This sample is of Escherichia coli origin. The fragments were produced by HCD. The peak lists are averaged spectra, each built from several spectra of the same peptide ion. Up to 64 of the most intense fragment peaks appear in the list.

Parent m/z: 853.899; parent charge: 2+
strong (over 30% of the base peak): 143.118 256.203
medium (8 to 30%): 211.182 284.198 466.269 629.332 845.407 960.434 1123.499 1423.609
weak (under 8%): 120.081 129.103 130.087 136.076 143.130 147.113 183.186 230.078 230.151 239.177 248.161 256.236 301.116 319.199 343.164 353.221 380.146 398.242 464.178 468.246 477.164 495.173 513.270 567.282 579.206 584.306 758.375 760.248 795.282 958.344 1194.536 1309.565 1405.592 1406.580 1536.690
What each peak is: 143.118 [a(1)], 256.203 [a(2)], 1423.609 [y(12)], 284.198 [b(2)], 466.269 [y(4)], 1123.499 [y(9)], 960.434 [y(8)], 845.407 [y(7)], 629.332 [y(5)], 1194.536 [y(10)], 129.103 [y(1)-H2O], 136.076 [imm(Y)], 513.270 [b(4)], 319.199 [y(3)], 230.078 [internal-ND], 1309.565 [y(11)], 301.116 [internal-NDA], 248.161 [y(2)], 147.113 [y(1)], 120.081 [imm(F)], 1406.580 [y(12)-NH3], 584.306 [b(5)], 398.242 [b(3)], 130.087 [y(1)-NH3], 758.375 [y(6)], 1536.690 [y(13)], 1405.592 [y(12)-H2O], 495.173 [internal-YDSE], 230.151 [y(2)-H2O], 567.282 [b(5)-NH3], 380.146 [internal-SEY], 343.164 [internal-IND], 464.178 [internal-NDAY]
Peptide: [Carbamidomethyl]-LINDAYDSEYFATK [99%]
Mods: carbamidomethylation on the N-terminus
Cleavages seen: 13 of 13
Organism: Escherichia coli
Stretches of unproven order: none